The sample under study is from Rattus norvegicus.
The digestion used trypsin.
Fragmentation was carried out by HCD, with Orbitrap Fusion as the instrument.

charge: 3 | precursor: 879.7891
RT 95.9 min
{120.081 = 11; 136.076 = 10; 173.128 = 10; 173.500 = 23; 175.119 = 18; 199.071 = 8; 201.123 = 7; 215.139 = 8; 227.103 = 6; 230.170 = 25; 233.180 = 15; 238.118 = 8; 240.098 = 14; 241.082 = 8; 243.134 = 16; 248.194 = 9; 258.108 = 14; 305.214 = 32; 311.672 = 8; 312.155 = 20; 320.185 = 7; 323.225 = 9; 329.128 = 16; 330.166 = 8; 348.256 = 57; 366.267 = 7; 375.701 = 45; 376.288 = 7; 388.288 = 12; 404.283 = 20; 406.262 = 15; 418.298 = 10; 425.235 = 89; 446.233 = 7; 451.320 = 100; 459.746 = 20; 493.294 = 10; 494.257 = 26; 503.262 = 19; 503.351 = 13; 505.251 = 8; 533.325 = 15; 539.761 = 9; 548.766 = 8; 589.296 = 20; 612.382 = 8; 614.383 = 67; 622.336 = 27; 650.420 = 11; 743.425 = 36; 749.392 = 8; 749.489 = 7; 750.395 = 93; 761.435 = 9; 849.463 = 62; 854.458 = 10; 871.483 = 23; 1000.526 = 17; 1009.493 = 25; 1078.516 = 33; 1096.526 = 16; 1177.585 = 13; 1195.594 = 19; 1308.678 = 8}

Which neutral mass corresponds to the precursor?
(m/z − 1.00728) × 3 = 2636.345 Da.

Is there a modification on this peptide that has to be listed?
Yes, this peptide has a TMTpro tag on the N-terminus, carbamidomethylation on C6 and a TMTpro tag on K17.

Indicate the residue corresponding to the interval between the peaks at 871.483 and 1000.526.
The match is glutamate (E): gap 129.043, residue mass 129.043.

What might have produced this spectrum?
(tmtpro)-TSEQVC(cam)SVLESLEQEYK(tmtpro)
Confidence: 0.99

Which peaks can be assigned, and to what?
451.32 → y(1)
614.38 → y(2)
743.43 → y(3)
871.48 → y(4)
1000.53 → y(5)
406.26 → b(1)
493.29 → b(2)
622.34 → b(3)
750.40 → b(4)
849.46 → b(5)
1009.49 → b(6)
1096.53 → b(7)
1195.59 → b(8)
1308.68 → b(9)
854.46 → y(4)-NH3
1078.52 → b(7)-H2O
1177.59 → b(8)-H2O
173.13 → int(SL-CO)
201.12 → int(SL)
215.14 → int(LE-CO)
240.10 → int(EQ-H2O)
243.13 → int(LE)
258.11 → int(EQ)
312.16 → int(LES-H2O)
330.17 → int(LES)
136.08 → Y immonium
305.21 → cleaved tag

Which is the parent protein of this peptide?
Triple functional domain protein (Trio, F1M0Z1), residues 1019 to 1035.

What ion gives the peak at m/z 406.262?
Ion: b(1). m/z: 406.262. Corresponds to the first residue (T), charge 1+.

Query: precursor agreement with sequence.
The calculated m/z comes out at 879.7906, for an error of -1.7 ppm.

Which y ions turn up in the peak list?
y1, y2, y3, y4 and y5.